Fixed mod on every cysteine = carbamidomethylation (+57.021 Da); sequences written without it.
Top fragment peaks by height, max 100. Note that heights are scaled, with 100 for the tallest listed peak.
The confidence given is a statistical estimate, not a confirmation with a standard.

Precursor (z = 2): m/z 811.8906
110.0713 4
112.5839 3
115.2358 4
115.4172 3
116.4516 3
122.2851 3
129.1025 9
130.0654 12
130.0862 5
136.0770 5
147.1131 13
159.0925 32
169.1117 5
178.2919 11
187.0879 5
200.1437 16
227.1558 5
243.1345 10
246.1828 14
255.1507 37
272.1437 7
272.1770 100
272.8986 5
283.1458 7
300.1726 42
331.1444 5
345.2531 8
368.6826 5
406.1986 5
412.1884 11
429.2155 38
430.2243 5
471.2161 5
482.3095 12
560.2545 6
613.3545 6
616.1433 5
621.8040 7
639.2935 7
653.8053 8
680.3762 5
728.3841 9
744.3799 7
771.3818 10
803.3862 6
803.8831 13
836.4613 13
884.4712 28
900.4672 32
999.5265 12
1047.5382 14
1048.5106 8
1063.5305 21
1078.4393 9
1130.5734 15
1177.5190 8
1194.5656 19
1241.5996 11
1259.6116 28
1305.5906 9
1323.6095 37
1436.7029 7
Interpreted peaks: 110.0713 is imm(H), 129.1025 is y1-H2O, 130.0862 is y1-NH3, 136.0770 is imm(Y), 147.1131 is y1, 159.0925 is imm(W), 243.1345 is int(LE), 246.1828 is y2, 272.1770 is a2, 300.1726 is b2, 345.2531 is y3, 429.2155 is b3, 482.3095 is y4, 560.2545 is b4, 653.8053 is y11-NH3++, 680.3762 is y6-CH4SO, 744.3799 is y6, 803.3862 is precursor-NH3++, 900.4672 is y8, 999.5265 is y9-CH4SO, 1063.5305 is y9, 1130.5734 is y10-CH4SO, 1177.5190 is y10-NH3, 1194.5656 is y10, 1259.6116 is y11-CH4SO, 1305.5906 is y11-H2O, 1323.6095 is y11, 1436.7029 is y12
ID: WLEMYGVDM(+15.99)HVVK (prob. 0.65) or WLEM(+15.99)YGVDMHVVK (prob. 0.30)
Protein: Band 4.1-like protein 5 (EPB41L5, Q9HCM4)
Neutral mass: 1621.767 Da

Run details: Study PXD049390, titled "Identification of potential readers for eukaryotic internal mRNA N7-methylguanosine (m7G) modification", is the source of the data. organism=Homo sapiens. Sample details: strain: HepG2; material: cell lysate; extract: biotinylated RNA probe streptavidin pull-down; fraction: gel band 05. Digestion: trypsin. The instrument used was Orbitrap Fusion Lumos.